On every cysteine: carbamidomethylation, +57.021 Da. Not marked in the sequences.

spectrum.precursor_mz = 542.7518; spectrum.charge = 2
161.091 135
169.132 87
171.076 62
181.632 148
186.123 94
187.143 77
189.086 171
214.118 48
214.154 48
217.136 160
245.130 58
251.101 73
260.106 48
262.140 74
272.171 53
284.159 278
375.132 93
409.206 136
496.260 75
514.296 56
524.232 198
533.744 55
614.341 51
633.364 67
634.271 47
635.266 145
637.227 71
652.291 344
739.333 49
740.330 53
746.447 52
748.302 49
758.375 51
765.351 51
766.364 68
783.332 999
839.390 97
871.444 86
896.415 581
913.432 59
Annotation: y2+ (262.140), y3+ (409.206), y4+ (524.232), y5+ (652.291), y6+ (783.332), y7+ (896.415), b2+ (189.086), y5-NH3+ (635.266), b2-H2O+ (171.076), b3-H2O+ (284.159), a2+ (161.091), parent-H2O++ (533.744), internal-IM-CO (217.136), internal-IM (245.130), internal-MQ (260.106), internal-MQD (375.132)
Ranked matches:
1. STIMQDFDK 0.99
Modifications: none | Error: -1.5 ppm | Bond coverage: 6 of 8 | Protein match: Meiotic sister chromatid recombination protein 1 (MSC1, Q03104) | Position in protein: 419-427 | Protein's organism: Saccharomyces cerevisiae | Measured neutral mass: 1083.489 Da | Peptide ends: one end was not made by the enzyme

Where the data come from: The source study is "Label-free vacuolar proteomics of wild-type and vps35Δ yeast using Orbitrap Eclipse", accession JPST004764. The biological source of the sample is Saccharomyces cerevisiae. The study asks which proteins, especially retromer cargoes, accumulate in the vacuole when the retromer subunit Vps35 is missing. Vacuoles were isolated from wild-type and vps35 deletion budding yeast grown to stationary phase and compared by label-free proteomics. Conditions of this sample: strain: BY4741; material: isolated vacuoles; genotype: vps35 deletion; time: stationary phase. Protein cleavage by trypsin. Setup: Orbitrap Eclipse, HCD.